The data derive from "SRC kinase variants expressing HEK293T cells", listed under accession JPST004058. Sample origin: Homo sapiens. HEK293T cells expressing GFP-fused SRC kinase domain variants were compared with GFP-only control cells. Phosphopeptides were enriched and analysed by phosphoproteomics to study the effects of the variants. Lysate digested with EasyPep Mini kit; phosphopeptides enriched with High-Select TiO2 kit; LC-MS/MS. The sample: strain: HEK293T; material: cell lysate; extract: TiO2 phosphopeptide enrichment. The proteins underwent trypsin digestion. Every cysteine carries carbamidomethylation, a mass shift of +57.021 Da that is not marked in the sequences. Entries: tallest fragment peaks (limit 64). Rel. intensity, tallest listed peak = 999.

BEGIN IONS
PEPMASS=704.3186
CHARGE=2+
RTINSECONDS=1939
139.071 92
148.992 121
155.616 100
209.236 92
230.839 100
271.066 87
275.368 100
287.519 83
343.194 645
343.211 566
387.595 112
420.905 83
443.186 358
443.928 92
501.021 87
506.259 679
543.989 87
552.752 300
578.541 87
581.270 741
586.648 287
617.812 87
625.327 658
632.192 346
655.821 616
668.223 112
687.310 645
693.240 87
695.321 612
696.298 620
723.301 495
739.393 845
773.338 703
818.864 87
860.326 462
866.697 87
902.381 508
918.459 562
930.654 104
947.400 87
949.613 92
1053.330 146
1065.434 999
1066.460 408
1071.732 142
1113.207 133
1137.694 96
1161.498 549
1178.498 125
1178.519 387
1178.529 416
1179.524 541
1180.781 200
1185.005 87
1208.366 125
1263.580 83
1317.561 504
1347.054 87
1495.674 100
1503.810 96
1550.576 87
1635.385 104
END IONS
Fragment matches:
- y7, 1065.434
- y5, 773.338
- b4, 506.259
- b3, 343.194
- parent-H2O++, 695.321
- y8-NH3, 1161.498
- y8 isotope, 1179.524
- y6, 902.381
- b6-H2O, 860.326
- y8, 1178.529
- y6-NH3++, 443.186
Plausible peptides:
* TQLYEY[+79.9663]LQNR [probable, 90%]
Modifications: phosphorylation on Y6 | Elemental formula: C59H91N16O22P | Intensity explained: 36% | Backbone bonds with an ion: 4 of 9 | Protein match: Nucleolar protein 58 (NOP58, Q9Y2X3)